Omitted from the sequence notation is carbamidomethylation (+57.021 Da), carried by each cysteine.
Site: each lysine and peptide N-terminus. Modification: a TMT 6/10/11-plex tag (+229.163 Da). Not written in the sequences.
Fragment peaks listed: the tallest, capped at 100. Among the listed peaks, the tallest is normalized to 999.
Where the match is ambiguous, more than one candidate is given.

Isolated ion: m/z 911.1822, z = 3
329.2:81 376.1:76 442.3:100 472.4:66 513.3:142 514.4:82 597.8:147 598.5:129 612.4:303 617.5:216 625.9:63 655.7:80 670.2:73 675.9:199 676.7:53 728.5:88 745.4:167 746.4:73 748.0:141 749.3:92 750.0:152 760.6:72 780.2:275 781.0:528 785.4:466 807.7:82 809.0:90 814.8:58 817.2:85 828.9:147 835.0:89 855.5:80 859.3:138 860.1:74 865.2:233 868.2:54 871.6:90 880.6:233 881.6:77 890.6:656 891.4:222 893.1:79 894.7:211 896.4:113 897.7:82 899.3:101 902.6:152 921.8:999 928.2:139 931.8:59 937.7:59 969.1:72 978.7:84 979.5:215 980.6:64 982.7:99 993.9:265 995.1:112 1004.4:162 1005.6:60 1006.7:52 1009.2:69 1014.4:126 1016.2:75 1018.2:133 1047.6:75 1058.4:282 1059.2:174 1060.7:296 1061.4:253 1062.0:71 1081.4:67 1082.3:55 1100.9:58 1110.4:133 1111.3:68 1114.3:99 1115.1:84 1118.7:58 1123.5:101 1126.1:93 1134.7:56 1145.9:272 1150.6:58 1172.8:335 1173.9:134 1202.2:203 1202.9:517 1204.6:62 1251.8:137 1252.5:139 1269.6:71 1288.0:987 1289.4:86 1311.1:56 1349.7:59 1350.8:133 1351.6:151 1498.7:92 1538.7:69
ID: VIAVYDLGGGTFDISILEIQK with a sodium ion in place of a proton (+21.982 Da) (unlocalised)
Certainty: probable
Other contenders: n/a
Protein match: Stress-70 protein, mitochondrial (HSPA9, P38646)
Residues: 239-259
Protein's organism: Homo sapiens
Identified fragments: b1+ (329.2); b2+ (442.3); b3+ (513.3); b4+ (612.4); y3+ (617.5); y4-H2O+ (728.5); y14++ (865.2); b15-H2O++ (871.6); b15++ (880.6); b6+ (890.6); b6+ isotope (891.4); y15++ (921.8); b16-H2O++ (928.2); b17++ (993.9); b18++ (1058.4); b8+ or y17++ (1060.7); y18++ (1110.4); y19++ (1145.9); y8+ (1172.8); y8+ isotope (1173.9); y20++ (1202.2)

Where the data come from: Taxon: Homo sapiens. Enzyme: trypsin. Tandem mass spectra were obtained on Orbitrap Fusion by means of CID fragmentation. Fragment m/z values are accurate only to about 0.5.